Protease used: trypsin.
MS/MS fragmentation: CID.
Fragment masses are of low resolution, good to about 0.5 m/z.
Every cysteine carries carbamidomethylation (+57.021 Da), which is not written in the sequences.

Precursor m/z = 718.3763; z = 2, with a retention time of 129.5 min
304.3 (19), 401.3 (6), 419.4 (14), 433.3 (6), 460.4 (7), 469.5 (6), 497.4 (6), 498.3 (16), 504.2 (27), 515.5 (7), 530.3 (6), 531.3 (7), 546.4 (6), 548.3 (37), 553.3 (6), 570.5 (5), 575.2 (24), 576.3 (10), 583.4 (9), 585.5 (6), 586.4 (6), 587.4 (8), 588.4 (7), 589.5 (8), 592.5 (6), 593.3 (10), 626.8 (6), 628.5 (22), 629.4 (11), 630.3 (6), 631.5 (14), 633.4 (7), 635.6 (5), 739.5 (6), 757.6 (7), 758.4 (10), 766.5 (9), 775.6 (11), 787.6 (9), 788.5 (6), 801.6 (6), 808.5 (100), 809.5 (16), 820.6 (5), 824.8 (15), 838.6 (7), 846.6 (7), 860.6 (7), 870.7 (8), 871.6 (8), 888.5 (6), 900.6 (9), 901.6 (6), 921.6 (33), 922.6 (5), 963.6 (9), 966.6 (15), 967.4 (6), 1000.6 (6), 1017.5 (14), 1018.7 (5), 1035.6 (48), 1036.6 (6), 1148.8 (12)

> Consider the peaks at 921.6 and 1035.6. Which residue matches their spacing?
That is a gap of 114.0, so it matches asparagine (N) (residue mass 114.0).

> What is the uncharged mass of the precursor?
Applying (m/z − 1.00728) × 2 yields 1434.738 Da.

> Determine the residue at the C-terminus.
Arginine, i.e. R.

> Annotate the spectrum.
y2	304.3
y3	419.4
b5-H2O	497.4
b5-NH3	498.3
b5	515.5
y4-H2O	530.3
y4-NH3	531.3
y4	548.3
y9++	575.2
b6	628.5
b6 M+1	629.4
y10++	631.5
b7-H2O	757.6
b7-NH3	758.4
b7	775.6
y6	808.5
y6 M+1	809.5
a8	860.6
b8-H2O	870.7
b8-NH3	871.6
b8	888.5
y7	921.6
y7 M+1	922.6
b9-NH3	1000.6
b9 or y8-H2O	1017.5
y8	1035.6
y8 M+1	1036.6
y9	1148.8

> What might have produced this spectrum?
SSLLNLFLEDER - firm

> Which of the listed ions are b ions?
b5, b6, b7 and b8.

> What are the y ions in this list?
y2, y3, y4, y6, y7, y8, y9 and y10.